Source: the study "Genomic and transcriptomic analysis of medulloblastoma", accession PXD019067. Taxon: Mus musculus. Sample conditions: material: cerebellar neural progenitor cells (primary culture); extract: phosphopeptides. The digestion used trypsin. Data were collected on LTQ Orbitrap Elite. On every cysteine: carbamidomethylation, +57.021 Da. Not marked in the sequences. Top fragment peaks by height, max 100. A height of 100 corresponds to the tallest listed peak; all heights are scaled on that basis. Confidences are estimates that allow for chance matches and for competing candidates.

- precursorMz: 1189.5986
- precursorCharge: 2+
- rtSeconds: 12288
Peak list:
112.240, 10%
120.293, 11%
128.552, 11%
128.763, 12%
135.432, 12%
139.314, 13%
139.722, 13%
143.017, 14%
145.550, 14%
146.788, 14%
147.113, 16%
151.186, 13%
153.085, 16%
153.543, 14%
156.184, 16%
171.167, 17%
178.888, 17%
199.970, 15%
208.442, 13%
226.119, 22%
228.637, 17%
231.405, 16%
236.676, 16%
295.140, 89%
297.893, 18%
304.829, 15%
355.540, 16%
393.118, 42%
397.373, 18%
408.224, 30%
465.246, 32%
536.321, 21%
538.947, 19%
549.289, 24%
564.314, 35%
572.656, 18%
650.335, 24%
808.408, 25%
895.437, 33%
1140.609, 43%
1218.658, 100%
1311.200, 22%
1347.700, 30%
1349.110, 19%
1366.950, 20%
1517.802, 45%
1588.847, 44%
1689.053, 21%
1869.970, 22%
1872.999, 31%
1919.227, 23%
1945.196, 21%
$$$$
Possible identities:
1) S(+79.97)PQLGVQAGLEPILSSATVDSTK [0.99]
Modified residues: phosphorylation on S1
Formula: C99H169N26O39P
Calculated mass: 2377.1778 Da
Explained intensity: 54%
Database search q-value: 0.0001
Protein: Ankyrin repeat and LEM domain-containing protein 2 (Ankle2, Q6P1H6)
Residues: 820-842
Taxon: Mus musculus
Annotated peaks:
- y1, 147.113
- y5, 549.289
- y6, 650.335
- y8, 808.408
- y9, 895.437
- y12, 1218.658
- y13, 1347.700
- y15, 1517.802
- y16, 1588.847
- y19, 1872.999
- b3, 393.118
- b3-H3PO4, 295.140
- b4-H3PO4, 408.224
- b5-H3PO4, 465.246
- b6-H3PO4, 564.314
- prec-H3PO4++, 1140.609
- internal-PQ, 226.119